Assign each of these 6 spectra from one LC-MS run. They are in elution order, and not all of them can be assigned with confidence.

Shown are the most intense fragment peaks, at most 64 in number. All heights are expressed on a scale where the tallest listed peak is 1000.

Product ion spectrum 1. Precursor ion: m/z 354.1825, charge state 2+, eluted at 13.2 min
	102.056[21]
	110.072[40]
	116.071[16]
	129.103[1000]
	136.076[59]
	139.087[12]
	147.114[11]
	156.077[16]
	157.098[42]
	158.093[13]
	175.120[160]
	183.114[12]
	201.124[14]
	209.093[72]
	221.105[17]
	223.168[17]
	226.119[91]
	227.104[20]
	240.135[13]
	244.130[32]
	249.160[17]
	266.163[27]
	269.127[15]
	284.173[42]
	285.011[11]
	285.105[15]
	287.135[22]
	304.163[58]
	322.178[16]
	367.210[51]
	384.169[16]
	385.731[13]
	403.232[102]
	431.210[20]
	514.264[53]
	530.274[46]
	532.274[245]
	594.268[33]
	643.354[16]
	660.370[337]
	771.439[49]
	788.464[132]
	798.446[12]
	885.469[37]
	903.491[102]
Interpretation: unidentified
Precursor neutral mass: 706.350 Da
A peptide near this m/z would explain some peaks: GVDKKEVER, charge 3, m/z 353.87; its peaks: b2 157.10, y1 175.12, y2 304.16, y3 403.23, y4 532.27, y5 660.37, y6 788.46, b8 885.47, y7 903.49

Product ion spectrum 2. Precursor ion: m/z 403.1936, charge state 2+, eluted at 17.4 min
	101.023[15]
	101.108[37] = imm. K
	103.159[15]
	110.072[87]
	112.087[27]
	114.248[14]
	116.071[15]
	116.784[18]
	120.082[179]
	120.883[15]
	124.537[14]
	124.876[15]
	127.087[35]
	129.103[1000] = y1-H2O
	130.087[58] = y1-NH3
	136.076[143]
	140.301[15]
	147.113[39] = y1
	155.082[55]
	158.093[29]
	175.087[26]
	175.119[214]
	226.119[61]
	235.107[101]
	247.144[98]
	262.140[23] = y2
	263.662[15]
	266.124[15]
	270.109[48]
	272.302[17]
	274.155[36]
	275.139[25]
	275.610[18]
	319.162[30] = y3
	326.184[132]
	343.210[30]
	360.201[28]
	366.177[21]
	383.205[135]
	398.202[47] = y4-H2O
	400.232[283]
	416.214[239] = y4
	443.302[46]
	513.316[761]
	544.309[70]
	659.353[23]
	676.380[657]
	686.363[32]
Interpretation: M(+15.99)IEPGDK
Confidence: leaning, 80%
Precursor neutral mass: 804.373 Da
Another precursor seems to contribute: KYLGPAR, charge 2, m/z 402.74; its peaks: y1 175.12, y3 343.21, y4 400.23, y5 513.32, y6 676.38

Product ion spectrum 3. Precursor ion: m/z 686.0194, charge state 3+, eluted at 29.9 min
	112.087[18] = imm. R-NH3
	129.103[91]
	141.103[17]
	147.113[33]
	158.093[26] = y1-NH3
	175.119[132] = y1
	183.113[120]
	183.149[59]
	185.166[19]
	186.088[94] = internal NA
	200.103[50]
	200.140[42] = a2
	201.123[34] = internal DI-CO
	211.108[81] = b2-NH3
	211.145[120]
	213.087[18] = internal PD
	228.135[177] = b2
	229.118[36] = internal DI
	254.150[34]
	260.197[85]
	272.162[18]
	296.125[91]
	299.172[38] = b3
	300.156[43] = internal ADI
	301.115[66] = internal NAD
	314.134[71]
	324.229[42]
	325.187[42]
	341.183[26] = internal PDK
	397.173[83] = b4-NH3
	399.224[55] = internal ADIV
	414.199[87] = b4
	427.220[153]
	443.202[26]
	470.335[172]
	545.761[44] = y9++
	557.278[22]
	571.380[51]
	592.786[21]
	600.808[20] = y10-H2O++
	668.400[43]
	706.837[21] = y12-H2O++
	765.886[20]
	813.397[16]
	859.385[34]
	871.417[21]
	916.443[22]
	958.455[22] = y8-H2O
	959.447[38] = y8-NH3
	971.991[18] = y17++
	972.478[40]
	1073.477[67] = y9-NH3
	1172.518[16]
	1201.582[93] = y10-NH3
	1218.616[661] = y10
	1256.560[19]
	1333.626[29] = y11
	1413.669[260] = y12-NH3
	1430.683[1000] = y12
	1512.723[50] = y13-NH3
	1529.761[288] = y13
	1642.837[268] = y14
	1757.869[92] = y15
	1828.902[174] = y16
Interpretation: LNADIVPDKNGNMTQNRR
Confidence: confident, 99%
Precursor mass error: +4.1 ppm; Precursor neutral mass: 2055.036 Da

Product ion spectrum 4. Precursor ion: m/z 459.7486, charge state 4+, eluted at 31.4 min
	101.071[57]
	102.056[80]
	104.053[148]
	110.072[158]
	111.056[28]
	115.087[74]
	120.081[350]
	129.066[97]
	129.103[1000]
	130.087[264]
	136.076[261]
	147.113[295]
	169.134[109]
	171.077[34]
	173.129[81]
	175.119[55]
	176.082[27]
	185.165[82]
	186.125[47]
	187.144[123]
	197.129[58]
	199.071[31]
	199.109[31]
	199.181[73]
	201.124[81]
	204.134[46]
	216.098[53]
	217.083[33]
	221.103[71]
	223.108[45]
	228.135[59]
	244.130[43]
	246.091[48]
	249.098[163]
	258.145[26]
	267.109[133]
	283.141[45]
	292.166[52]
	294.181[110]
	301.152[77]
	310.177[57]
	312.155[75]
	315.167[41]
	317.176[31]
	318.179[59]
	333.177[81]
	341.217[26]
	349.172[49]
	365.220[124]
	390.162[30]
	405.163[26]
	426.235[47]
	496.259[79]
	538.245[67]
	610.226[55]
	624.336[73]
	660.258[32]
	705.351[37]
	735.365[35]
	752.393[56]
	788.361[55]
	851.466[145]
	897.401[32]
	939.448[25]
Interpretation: unknown
Precursor neutral mass: 1834.965 Da

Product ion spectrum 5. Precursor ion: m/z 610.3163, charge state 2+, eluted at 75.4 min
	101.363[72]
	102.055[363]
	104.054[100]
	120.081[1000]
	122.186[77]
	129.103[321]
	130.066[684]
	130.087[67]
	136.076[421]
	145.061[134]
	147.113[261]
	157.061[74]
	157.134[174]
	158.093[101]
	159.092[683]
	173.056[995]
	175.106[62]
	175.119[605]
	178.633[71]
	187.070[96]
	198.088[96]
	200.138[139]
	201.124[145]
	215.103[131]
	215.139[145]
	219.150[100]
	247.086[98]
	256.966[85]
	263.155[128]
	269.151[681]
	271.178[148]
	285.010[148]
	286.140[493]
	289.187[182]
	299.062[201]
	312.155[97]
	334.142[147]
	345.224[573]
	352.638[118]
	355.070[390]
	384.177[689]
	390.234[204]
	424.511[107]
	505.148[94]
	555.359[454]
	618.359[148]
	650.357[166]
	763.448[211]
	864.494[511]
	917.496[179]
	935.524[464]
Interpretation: no reliable match
Precursor neutral mass: 1218.618 Da

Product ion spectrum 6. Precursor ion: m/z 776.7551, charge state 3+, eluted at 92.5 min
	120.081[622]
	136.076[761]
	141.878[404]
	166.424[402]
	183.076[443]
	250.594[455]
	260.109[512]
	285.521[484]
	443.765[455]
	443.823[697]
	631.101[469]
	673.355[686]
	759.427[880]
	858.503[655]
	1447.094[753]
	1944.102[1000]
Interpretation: unknown
Precursor neutral mass: 2327.243 Da

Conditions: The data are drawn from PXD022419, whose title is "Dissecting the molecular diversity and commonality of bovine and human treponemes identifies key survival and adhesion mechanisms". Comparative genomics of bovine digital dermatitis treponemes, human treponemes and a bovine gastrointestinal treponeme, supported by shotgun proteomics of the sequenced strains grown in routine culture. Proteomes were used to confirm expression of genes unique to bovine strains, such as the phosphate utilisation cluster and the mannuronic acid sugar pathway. Sample conditions: material: cell pellet. The peptides result from digestion with trypsin. Instrument used: Q Exactive.